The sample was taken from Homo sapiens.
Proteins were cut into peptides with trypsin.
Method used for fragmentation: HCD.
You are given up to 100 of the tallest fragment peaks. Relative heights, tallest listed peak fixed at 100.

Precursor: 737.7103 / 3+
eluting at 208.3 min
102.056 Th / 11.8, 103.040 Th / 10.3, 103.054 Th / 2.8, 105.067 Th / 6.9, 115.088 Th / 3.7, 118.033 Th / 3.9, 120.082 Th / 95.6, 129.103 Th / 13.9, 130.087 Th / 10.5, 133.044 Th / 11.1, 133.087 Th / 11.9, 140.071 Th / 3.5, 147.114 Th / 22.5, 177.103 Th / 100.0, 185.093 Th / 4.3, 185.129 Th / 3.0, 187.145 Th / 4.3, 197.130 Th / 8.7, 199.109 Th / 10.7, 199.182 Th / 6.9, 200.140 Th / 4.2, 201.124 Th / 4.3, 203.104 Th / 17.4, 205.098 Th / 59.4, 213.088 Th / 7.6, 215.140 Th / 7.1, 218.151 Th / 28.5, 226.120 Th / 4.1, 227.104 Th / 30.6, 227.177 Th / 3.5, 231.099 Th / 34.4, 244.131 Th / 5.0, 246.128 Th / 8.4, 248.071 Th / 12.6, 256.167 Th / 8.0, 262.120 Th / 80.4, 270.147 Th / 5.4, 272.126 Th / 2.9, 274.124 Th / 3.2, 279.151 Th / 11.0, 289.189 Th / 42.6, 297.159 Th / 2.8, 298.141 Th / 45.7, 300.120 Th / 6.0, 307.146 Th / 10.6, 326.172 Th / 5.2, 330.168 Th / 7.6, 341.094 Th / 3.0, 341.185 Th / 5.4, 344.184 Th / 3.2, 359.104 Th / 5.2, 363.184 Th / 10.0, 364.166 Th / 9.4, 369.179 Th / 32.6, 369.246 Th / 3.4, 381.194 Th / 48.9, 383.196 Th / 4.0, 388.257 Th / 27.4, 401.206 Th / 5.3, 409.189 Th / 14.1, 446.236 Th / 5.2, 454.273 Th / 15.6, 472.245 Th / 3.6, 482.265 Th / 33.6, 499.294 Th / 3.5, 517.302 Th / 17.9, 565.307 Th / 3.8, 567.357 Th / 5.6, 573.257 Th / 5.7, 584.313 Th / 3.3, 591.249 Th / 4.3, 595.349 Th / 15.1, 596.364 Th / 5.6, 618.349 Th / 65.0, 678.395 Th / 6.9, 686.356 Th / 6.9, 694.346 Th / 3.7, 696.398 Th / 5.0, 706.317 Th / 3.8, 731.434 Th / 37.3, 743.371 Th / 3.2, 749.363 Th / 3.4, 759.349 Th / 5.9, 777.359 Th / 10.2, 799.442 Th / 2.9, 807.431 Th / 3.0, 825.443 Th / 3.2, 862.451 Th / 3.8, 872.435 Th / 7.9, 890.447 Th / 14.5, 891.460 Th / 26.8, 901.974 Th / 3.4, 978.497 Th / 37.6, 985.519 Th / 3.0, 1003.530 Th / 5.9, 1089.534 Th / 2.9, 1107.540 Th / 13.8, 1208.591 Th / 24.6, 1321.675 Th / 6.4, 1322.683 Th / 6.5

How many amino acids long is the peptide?
Residue count: 21.

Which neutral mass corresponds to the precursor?
Evaluating 3 × (m/z − 1.00728) gives 2210.109 Da.

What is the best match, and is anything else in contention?
  GFGFPQ(+0.98)AALITESC(+57.02)ITEVAAK: very strong

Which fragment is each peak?
147.11 y1 | 218.15 y2 | 289.19 y3 | 388.26 y4 | 517.30 y5 | 618.35 y6 | 731.43 y7 | 891.46 y8 | 446.24 y8++ | 978.50 y9 | 1107.54 y10 | 1208.59 y11 | 1321.68 y12 | 901.97 y17++ | 205.10 b2 | 262.12 b3 | 409.19 b4 | 706.32 b7 | 777.36 b8 | 890.45 b9 | 1003.53 b10 | 129.10 y1-H2O | 130.09 y1-NH3 | 200.14 y2-H2O | 201.12 y2-NH3 | 499.29 y5-H2O | 1089.53 y10-H2O | 759.35 b8-H2O | 872.44 b9-H2O | 985.52 b10-H2O | 177.10 a2 | 381.19 a4 | 749.36 a8 | 862.45 a9 | 185.13 internal AL | 187.15 internal IT-CO | 197.13 internal IT-H2O | 199.11 internal PQ(+0.98)-CO | 199.18 internal LI-CO | 203.10 internal TE-CO | 213.09 internal TE-H2O | 215.14 internal IT | 227.10 internal PQ(+0.98) | 227.18 internal LI | 231.10 internal TE | 246.13 internal C(+57.02)I-CO | 248.07 internal SC(+57.02) | 256.17 internal AAL | 272.13 internal Q(+0.98)AA | 274.12 internal C(+57.02)I | 298.14 internal PQ(+0.98)A | 326.17 internal ITE-H2O | 330.17 internal TEV | 344.18 internal ITE | 369.18 internal PQ(+0.98)AA | 401.21 internal TEVA | 482.27 internal PQ(+0.98)AAL | 595.35 internal PQ(+0.98)AALI | 102.06 imm. E | 120.08 imm. F | 133.04 imm. C(cam) | 1322.68 y12 isotope

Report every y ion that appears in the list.
y1, y2, y3, y4, y5, y6, y7, y8, y9, y10, y11, y12 and y17.

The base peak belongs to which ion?
The identity of the m/z 177.103 peak is a2: the first 2 residues (GF), charge 1+, minus CO.

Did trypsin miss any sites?
No, none.